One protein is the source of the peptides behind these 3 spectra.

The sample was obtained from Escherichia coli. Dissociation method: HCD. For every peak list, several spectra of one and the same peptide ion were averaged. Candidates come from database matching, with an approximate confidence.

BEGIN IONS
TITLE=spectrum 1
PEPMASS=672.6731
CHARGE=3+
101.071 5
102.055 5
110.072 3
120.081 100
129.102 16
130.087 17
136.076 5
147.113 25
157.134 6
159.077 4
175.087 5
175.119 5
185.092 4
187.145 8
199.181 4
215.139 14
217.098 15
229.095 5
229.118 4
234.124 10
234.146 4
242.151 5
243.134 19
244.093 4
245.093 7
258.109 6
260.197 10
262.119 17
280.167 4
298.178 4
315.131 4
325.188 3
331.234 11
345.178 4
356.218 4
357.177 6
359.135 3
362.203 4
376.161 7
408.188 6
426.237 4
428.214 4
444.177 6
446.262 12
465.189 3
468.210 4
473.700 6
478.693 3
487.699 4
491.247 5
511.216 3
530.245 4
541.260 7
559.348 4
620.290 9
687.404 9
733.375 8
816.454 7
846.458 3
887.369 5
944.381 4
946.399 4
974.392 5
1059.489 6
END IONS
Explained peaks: {"y1": 147.113, "y2": 260.197, "y3": 331.234, "y4": 446.262, "y5": 559.348, "y7": 687.404, "y8": 816.454, "b2": 262.119, "b3": 376.161, "b7": 887.369, "b8": 974.392, "y1-H2O": 129.102, "y1-NH3": 130.087, "b2-NH3": 245.093, "b3-NH3": 359.135, "a2": 234.124, "a8": 946.399, "internal-LE-CO": 215.139, "internal-NN": 229.095, "internal-ID": 229.118, "internal-GAI": 242.151, "internal-LE": 243.134, "internal-EGA": 258.109, "internal-LLE": 356.218, "internal-GAID": 357.177, "imm(E)": 102.055, "imm(F)": 120.081}
Peptide: FNNFINDSLLEGAIDALK plus a sodium ion in place of a proton (+21.982 Da), site not determined
Match confidence: 99%
Alternatives: -

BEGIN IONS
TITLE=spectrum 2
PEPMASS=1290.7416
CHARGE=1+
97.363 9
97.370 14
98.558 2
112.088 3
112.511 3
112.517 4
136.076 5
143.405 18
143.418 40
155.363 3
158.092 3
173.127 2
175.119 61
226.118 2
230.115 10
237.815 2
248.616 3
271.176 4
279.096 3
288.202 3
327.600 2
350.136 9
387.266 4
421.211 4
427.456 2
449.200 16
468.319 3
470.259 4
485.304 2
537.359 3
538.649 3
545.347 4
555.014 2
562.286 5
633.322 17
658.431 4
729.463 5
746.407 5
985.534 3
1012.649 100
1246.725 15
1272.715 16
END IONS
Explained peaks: {"y1": 175.119, "y2": 288.202, "y3": 387.266, "y5": 545.347, "y6": 658.431, "y7": 729.463, "y10": 1012.649, "b2": 279.096, "b3": 350.136, "b4": 449.200, "b5": 562.286, "b6": 633.322, "b7": 746.407, "b10-H2O": 985.534, "a4": 421.211, "prec-H2O": 1272.715, "imm(R-NH3)": 112.088, "imm(Y)": 136.076}
Peptide: YDAVIALGTVIR
Match confidence: 99%
Alternatives: -

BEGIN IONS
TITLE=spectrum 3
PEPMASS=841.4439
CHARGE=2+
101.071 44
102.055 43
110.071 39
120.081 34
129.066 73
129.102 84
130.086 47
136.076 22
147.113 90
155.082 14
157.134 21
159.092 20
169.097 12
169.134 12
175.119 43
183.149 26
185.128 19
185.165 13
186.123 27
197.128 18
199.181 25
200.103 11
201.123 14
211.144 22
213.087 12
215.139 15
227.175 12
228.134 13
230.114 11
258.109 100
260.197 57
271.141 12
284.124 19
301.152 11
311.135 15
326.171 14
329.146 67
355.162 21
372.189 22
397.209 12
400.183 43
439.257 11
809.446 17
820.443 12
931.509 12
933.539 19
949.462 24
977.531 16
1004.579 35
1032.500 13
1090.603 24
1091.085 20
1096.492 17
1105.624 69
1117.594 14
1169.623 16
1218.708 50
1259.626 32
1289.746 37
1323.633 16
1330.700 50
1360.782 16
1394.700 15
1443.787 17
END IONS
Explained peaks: {"y1": 147.113, "y2": 260.197, "y10": 1169.623, "b2": 129.066, "b3": 258.109, "b4": 329.146, "b5": 400.183, "b10": 949.462, "b11": 1096.492, "b13": 1323.633, "y1-H2O": 129.102, "y1-NH3": 130.086, "y7-CH4SO": 820.443, "y8-CH4SO": 933.539, "y9-CH4SO": 1004.579, "y10-CH4SO": 1105.624, "y11-CH4SO": 1218.708, "y12-CH4SO": 1289.746, "y13-CH4SO": 1360.782, "b4-H2O": 311.135, "b11-CH4SO": 1032.500, "b13-CH4SO": 1259.626, "a2": 101.071, "a3": 230.114, "a4": 301.152, "a5": 372.189, "prec-CH4SO 2+": 809.446, "imm(E)": 102.055}
Peptide: GAEAALTALEM(ox)INVLK, carrying a sodium ion in place of a proton (+21.982 Da) at an undetermined site
Match confidence: 99%
Alternatives: -

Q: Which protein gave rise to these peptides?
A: 6,7-dimethyl-8-ribityllumazine synthase (ribE, P61714).

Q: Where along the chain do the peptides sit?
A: FNNFINDSLLEGAIDALK (22-39), YDAVIALGTVIR (73-84), GAEAALTALEMINVLK (137-152).

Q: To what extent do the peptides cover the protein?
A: 46 of 156 residues covered (29%).